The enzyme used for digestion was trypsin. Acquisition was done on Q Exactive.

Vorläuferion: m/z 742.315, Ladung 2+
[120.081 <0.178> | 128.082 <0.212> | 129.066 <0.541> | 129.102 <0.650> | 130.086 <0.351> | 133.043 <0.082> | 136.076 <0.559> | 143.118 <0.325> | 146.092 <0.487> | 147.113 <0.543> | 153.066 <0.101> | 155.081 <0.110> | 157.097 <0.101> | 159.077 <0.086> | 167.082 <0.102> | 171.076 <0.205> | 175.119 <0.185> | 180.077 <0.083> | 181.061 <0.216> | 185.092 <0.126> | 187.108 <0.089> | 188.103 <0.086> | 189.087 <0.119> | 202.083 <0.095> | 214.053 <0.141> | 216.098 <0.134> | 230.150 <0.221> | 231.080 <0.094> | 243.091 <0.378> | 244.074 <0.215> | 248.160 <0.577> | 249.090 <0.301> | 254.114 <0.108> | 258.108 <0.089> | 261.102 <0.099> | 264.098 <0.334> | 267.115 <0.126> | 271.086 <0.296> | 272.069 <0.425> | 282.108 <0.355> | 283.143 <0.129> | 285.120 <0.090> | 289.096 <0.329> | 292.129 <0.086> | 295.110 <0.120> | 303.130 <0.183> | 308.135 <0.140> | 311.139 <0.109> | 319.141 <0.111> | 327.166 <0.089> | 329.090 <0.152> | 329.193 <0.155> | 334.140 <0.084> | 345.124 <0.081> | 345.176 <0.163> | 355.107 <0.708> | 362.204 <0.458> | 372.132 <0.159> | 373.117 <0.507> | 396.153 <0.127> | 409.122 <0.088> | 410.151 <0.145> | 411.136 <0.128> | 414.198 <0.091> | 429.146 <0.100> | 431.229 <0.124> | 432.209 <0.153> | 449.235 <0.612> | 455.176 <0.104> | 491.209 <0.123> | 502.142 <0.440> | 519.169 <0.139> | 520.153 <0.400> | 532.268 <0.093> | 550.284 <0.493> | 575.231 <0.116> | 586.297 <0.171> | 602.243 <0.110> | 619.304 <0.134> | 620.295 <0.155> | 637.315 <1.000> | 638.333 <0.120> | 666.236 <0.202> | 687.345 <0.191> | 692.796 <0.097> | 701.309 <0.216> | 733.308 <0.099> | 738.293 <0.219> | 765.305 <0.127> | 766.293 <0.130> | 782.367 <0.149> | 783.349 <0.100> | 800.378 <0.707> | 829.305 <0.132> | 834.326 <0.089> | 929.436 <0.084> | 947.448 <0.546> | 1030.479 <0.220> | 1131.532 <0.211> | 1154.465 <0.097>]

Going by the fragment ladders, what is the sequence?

Precursor record: m/z 742.315 | charge 2+ | neutral mass 1482.615 Da.

In the y series, reading runs from the C-terminus and begins at water plus a proton (19.018):
y1 147.113: +128.095 = K
y2 248.160: +101.047 = T
y3 362.204: +114.044 = N
y4 449.235: +87.031 = S
y5 550.284: +101.049 = T
y6 637.315: +87.031 = S
y7 800.378: +163.063 = Y
y8 947.448: +147.070 = F
From the last y ion to the intact peptide (MH+): 536.17 = an unassigned stretch

So far the sequence reads [536.17]FYSTSNTK, with masses in place of the unread parts.

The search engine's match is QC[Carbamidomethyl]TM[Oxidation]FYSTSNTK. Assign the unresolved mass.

QC[Carbamidomethyl]TM[Oxidation] weighs 536.172, for the gap of 536.17.
Total: 1482.612 Da calculated, 1482.615 Da from the precursor.

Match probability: 99%
Ion assignments: y1 (147.113); y2 (248.160); y3 (362.204); y4 (449.235); y5 (550.284); y6 (637.315); y7 (800.378); y8 (947.448); b2 (289.096); y1-H2O (129.102); y1-NH3 (130.086); y2-H2O (230.150); y3-NH3 (345.176); y4-H2O (431.229); y4-NH3 (432.209); y5-H2O (532.268); y6-H2O (619.304); y6-NH3 (620.295); y7-H2O (782.367); y7-NH3 (783.349); y8-H2O (929.436); y9-CH4SO (1030.479); y10-CH4SO (1131.532); b2-H2O (271.086); b2-NH3 (272.069); b3-H2O (372.132); b3-NH3 (373.117); b4-H2O (519.169); b4-NH3 (520.153); b5-H2O (666.236); b6-H2O (829.305); a2 (261.102); precursor-H2O^2+ (733.308); internal ST-H2O (171.076); internal NT-CO (188.103); internal ST (189.087); internal SN (202.083); internal NT (216.098); internal TM[Oxidation]-H2O (231.080); internal TM[Oxidation] (249.090); internal M[Oxidation]F-CO (267.115); internal FY-CO (283.143); internal TSN-H2O (285.120); internal M[Oxidation]F (295.110); internal TSN (303.130); internal FY (311.139); internal C[Carbamidomethyl]TM[Oxidation] (409.122); immonium F (120.081); immonium C(cam) (133.043); immonium Y (136.076)